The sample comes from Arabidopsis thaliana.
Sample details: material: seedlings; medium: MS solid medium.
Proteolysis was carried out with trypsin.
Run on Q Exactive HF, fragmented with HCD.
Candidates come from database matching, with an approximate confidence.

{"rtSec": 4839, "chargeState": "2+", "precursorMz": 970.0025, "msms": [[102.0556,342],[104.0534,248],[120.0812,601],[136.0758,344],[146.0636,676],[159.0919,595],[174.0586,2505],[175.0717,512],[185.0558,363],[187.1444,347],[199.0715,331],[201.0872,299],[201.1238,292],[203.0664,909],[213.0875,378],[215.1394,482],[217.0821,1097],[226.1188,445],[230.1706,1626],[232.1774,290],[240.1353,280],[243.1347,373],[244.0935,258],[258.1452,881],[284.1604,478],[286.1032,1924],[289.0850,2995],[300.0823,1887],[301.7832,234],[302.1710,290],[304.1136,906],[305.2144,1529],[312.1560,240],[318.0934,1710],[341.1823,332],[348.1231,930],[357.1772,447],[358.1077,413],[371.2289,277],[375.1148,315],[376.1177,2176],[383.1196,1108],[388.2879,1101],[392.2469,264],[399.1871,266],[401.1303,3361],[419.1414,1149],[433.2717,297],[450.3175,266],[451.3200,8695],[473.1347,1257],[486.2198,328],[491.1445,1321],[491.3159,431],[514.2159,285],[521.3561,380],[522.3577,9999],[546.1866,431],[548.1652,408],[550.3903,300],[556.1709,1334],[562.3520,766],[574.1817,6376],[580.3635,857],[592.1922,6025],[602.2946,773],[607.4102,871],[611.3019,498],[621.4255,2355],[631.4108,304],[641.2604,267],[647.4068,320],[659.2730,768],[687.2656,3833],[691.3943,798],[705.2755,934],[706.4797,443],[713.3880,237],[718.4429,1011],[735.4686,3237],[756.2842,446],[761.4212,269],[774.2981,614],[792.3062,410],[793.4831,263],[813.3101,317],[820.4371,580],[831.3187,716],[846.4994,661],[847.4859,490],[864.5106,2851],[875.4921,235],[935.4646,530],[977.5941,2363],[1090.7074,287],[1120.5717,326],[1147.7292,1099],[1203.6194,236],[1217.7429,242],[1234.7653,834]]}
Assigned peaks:
mz,ion
451.3200,y_1 +K(+304.21)
522.3577,y_2 +A
621.4255,y_3 +V
735.4686,y_4 +N
864.5106,y_5 +E
977.5941,y_6 +L
174.0586,b_1 +(+42.01)-M
289.0850,b_2 +D
376.1177,b_3 +S
491.1445,b_4 +D
592.1922,b_5 +T
705.2755,b_6 +L
792.3062,b_7 +S
718.4429,y_4-NH3
846.4994,y_5-H2O
847.4859,y_5-NH3
358.1077,b_3-H2O
473.1347,b_4-H2O
574.1817,b_5-H2O
687.2656,b_6-H2O
774.2981,b_7-H2O
831.3187,b_8-H2O
146.0636,a_1
348.1231,a_3
175.0717,int DS-CO
185.0558,int DS-H2O
187.1444,int TL-CO
199.0715,int DT-H2O
201.1238,int LS
203.0664,int DS
215.1394,int TL
217.0821,int DT
240.1353,int LSG-H2O
243.1347,int LE
244.0935,int EN
258.1452,int LSG
284.1604,int TLS-H2O
286.1032,int SDT-H2O
300.0823,int DSD-H2O
302.1710,int TLS
304.1136,int SDT
318.0934,int DSD
357.1772,int LEN
371.2289,int LSGL
419.1414,int DSDT
102.0556,imm(E)
104.0534,imm(M)
305.2144,cleaved tag
Peptide: (+42.01)-MDSDTLSGLLENVAK(+304.21)
Confidence in the match: 99%
Modified residues: acetylation on the N-terminus and a TMTpro tag on K15
Elemental formula: C76[13C]7H140N18[15N]2O30S
Theoretical neutral mass: 1937.9940 Da
Precursor error: -1.9 ppm
Explained intensity: 74%
Precursor neutral mass: 1937.990 Da
Residues whose order the peaks leave open: G8-L9